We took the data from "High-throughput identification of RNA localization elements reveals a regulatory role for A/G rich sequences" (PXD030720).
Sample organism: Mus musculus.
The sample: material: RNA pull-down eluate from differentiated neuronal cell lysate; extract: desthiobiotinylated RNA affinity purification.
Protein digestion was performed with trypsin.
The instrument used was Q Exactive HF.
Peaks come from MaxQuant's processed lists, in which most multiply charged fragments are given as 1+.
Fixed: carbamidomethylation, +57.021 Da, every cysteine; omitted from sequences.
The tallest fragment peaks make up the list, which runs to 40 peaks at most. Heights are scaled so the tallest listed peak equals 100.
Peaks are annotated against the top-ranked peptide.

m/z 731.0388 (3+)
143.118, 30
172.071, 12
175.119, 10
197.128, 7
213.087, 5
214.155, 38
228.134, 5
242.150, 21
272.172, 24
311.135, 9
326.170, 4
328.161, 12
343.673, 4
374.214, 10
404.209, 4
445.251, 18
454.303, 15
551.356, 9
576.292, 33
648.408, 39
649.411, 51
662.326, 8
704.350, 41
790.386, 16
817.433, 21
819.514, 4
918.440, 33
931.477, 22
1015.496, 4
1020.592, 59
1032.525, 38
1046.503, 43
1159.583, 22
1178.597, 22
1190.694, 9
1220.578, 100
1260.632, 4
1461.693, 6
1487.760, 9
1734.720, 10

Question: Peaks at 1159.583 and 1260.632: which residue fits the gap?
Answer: The distance between the peaks is 101.049, which fits the residue mass of threonine (T), 101.048.

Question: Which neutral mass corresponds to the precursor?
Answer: Mass (neutral) 2190.095 Da, computed as (m/z − 1.00728) × 3.

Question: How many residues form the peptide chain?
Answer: 19 residues in total.

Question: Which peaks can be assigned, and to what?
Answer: y1 at 175.119; b2 at 213.087; internal-QL-CO at 214.155; internal-NL at 228.134; internal-QL at 242.150; b3 at 326.170; y3 at 374.214; y4 at 445.251; y5 at 576.292; b6 at 662.326; y6 at 704.350; b7 at 790.386; y7 at 817.433; b8 at 918.440; y8 at 931.477; y9-NH3 at 1015.496; y9 at 1032.525; b9 at 1046.503; b10 at 1159.583; b11 at 1260.632; b13 at 1487.760

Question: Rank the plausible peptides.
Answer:
#1 (pyro)-QTIAHQQQQLTNLQMAAQR (0.99)

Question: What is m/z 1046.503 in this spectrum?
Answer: The peak at m/z 1046.503 comes from b9, that is, the first 9 residues (QTIAHQQQQ), charge 1+.

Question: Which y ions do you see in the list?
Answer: y1, y3, y4, y5, y6, y7, y8 and y9.

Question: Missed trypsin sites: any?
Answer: No missed cleavages.